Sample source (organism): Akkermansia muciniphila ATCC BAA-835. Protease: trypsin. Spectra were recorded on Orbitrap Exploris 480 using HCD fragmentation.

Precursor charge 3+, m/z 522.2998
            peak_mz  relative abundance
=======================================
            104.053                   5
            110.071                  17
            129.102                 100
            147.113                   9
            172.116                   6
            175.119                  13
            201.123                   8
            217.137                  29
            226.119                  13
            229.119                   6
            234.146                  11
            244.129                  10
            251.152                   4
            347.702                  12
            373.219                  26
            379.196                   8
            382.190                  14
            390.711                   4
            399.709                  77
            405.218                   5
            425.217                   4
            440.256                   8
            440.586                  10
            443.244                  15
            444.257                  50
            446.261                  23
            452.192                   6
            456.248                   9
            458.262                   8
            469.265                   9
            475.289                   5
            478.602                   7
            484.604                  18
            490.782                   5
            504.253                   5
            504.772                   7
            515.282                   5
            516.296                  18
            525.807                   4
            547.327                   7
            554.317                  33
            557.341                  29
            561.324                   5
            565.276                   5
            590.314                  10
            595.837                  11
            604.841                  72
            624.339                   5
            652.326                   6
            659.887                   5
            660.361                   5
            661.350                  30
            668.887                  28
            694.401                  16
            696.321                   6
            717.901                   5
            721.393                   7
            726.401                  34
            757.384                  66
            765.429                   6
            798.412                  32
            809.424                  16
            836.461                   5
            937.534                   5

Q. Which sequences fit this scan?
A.
1) LDKTGLKDHLAPTR	secure, 99%

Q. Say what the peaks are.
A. 175.119: y1+, 373.219: y3+, 444.257: y4+, 557.341: y5+, 694.401: y6+, 347.702: y6++, 809.424: y7+, 405.218: y7++, 937.534: y8+, 469.265: y8++, 525.807: y9++, 554.317: y10++, 604.841: y11++, 668.887: y12++, 446.261: y12+++, 726.401: y13++, 484.604: y13+++, 229.119: b2+, 458.262: b4+, 515.282: b5+, 504.772: b9++, 561.324: b10++, 595.837: y11-H2O++, 659.887: y12-H2O++, 440.256: b4-H2O+, 201.123: a2+, 516.296: parent-H2O+++, 244.129: int DK, 251.152: int HL, 110.071: imm(H)
Likely co-fragmented peptide: MIHADQLSK (2+), giving 147.113: y1+, 234.146: y2+, 382.190: b3+, 475.289: y4+, 590.314: y5+, 661.350: y6+, 798.412: y7+